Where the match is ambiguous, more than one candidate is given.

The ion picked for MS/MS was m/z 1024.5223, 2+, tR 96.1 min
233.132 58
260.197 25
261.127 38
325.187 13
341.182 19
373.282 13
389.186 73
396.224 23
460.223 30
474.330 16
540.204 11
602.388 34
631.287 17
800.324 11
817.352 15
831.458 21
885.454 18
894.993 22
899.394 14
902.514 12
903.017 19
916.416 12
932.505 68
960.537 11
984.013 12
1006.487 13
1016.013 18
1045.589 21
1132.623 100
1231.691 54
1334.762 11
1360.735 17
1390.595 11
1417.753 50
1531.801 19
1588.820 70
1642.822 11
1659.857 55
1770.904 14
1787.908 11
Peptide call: M(ox)IQAGNGEVSITNDGATILK (0.99)
Formula: C85H146N24O32S
Calculated monoisotopic mass: 2047.0256 Da
Mass error: +2.2 ppm
Explained intensity: 87%
Protein: T-complex protein 1 subunit delta (CCT4, Q9VK69)
Protein positions: 53-72
Order not fixed by the main ion series: M1-I2, N13-D14, G15-A16, L19-K20
Fragment annotation:
260.197,y2 +LK
373.282,y3 +I
474.330,y4 +T
602.388,y6 +GA
831.458,y8 +ND
932.505,y9 +T
1045.589,y10 +I
1132.623,y11 +S
1231.691,y12 +V
1360.735,y13 +E
1417.753,y14 +G
1531.801,y15 +N
1588.820,y16 +G
1659.857,y17 +A
1787.908,y18 +Q
261.127,b2 +M(ox)I
389.186,b3 +Q
460.223,b4 +A
631.287,b6 +GN
817.352,b8 +GE
916.416,b9 +V
1642.822,y17-NH3
1770.904,y18-NH3
885.454,y18-H2O²⁺
325.187,b3-CH4SO
396.224,b4-CH4SO
800.324,b8-NH3
899.394,b9-NH3
233.132,a2
1016.013,prec-NH3²⁺

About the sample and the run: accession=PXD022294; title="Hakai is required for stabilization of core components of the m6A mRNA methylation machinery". This one is from Drosophila melanogaster. Conditions of this sample: strain: S2R+; material: cells; silac mix: Hakai knockdown (heavy) vs lacZ control knockdown (light), forward. Digestion of the proteins employed trypsin. MS2 spectra: HCD, acquired on Q Exactive Plus.